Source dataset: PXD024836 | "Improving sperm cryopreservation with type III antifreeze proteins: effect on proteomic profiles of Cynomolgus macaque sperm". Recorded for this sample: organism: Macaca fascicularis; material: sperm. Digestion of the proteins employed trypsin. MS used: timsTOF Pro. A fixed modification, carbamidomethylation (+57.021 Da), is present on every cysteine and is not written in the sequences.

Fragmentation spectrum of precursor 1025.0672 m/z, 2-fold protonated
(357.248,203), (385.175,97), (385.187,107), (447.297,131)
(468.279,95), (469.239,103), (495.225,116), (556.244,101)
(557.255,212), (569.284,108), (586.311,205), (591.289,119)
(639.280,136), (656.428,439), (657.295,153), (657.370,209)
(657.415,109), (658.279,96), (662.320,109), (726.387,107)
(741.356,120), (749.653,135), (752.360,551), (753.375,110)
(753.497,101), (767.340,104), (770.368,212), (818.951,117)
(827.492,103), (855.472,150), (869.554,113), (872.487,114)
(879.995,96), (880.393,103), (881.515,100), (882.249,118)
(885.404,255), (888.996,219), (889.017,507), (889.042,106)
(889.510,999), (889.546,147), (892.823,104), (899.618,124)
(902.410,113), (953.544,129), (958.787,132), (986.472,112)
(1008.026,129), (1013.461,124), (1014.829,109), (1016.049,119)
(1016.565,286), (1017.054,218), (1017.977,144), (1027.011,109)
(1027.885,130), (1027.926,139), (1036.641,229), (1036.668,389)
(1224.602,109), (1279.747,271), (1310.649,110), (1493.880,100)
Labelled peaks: 357.248 = y3+ | 656.428 = y6+ | 1036.668 = y10+ | 1279.747 = y12+ | 1493.880 = y14+ | 889.017 = y16++ | 556.244 = b5+ | 657.295 = b6+ | 770.368 = b7+ | 885.404 = b8+ | 1013.461 = b9+ | 879.995 = y16-H2O++ | 639.280 = b6-H2O+ | 752.360 = b7-H2O+ | 1016.049 = p-H2O++ | 1016.565 = p-NH3++ | 385.187 = internal PWT | 468.279 = internal PLGIS
Best match: GSQPWTLDQPLGISVLPLK
Estimated probability: 0.90
Modifications: none
Formula: C95H153N23O27
Precursor error: -5.3 ppm
Bond coverage: 8 of 18
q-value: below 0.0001
Observed mass: 2048.120 Da
Residues the ladder does not order: G1-Q3, P4-W5, P10-I13, S14-L16, P17-K19